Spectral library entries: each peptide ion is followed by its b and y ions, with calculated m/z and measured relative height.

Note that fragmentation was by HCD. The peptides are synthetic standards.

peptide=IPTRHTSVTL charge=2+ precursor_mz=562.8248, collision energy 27
132.102 9 y1
211.144 6 b2
233.150 47 y2
397.219 35 b7 2+
446.754 64 b8 2+
497.277 80 b9 2+
506.283 100 y9 2+
605.352 10 b5
706.399 13 b6
793.432 14 b7
892.500 48 b8
914.505 12 y8
1011.558 22 y9

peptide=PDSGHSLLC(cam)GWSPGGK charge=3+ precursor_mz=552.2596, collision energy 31
131.081 1 y3 2+
147.113 10 y1
204.134 8 y2
213.087 12 b2
247.603 15 b5 2+
261.156 9 y3
291.119 43 b6 2+
300.119 2 b3
316.164 1 y6 2+
347.661 50 b7 2+
358.208 100 y4
404.203 19 b8 2+
424.690 17 y8 2+
445.241 49 y5
481.232 4 y9 2+
484.219 5 b9 2+
494.199 11 b5
512.729 5 b10 2+
581.231 20 b6
605.769 3 b11 2+
631.320 18 y6
649.285 5 b12 2+
649.819 7 y12 2+
678.330 3 y13 2+
688.341 66 y7
694.315 27 b7
721.846 10 y14 2+
779.359 24 y15 2+
807.400 16 b8
848.372 58 y8
961.456 23 y9
1024.452 6 b10
1074.540 5 y10
1161.572 5 y11

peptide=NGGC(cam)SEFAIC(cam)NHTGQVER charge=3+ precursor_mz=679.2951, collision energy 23
172.072 27 b2
175.119 6 y1
229.093 19 b3
389.124 17 b4
470.733 4 y8 2+
550.749 31 y9 2+
588.310 5 y5
605.198 4 b6
607.291 32 y10 2+
642.809 48 y11 2+
689.358 6 y6
716.344 83 y12 2+
780.865 49 y13 2+
824.381 100 y14 2+
826.417 2 y7
904.396 44 y15 2+
932.907 39 y16 2+
940.460 4 y8
961.418 19 y17 2+
1100.490 4 y9

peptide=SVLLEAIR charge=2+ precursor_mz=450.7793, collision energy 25
175.119 4 y1
187.108 55 b2
288.203 3 y2
300.192 24 b3
357.729 14 y6 2+
359.240 13 y3
407.263 1 y7 2+
413.276 2 b4
488.283 55 y4
542.318 1 b5
601.367 59 y5
613.356 1 b6
714.451 100 y6
813.519 1 y7

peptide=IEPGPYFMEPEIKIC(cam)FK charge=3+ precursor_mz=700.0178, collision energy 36
147.113 32 y1
243.134 45 b2
294.181 21 y2
454.212 46 y3
517.789 49 y8 2+
567.296 43 y4
647.830 15 y10 2+
695.391 42 y5
721.365 21 y11 2+
802.896 9 y12 2+
808.475 19 y6
937.518 8 y7
1034.570 100 y8
1163.613 18 y9
1294.653 18 y10
1441.722 9 y11

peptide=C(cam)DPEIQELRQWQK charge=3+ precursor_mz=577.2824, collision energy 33
147.113 22 y1
275.171 3 y2
276.065 31 b2
429.751 3 y6 2+
558.301 5 y8 2+
614.844 26 y9 2+
679.365 22 y10 2+
727.891 100 y11 2+
785.405 10 y12 2+
858.494 10 y6
987.537 12 y7
1115.596 12 y8
1228.680 4 y9

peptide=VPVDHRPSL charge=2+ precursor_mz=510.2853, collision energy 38
110.071 2 H immonium
132.102 1 y1
197.128 23 b2
219.134 1 y2
296.197 1 b3
305.177 5 y5 2+
316.187 6 y3
362.690 8 y6 2+
411.224 2 b4
412.225 12 y7 2+
460.751 73 y8 2+
472.288 11 y4
548.283 1 b5
609.347 100 y5
704.384 1 b6
724.374 58 y6
823.442 36 y7
920.495 17 y8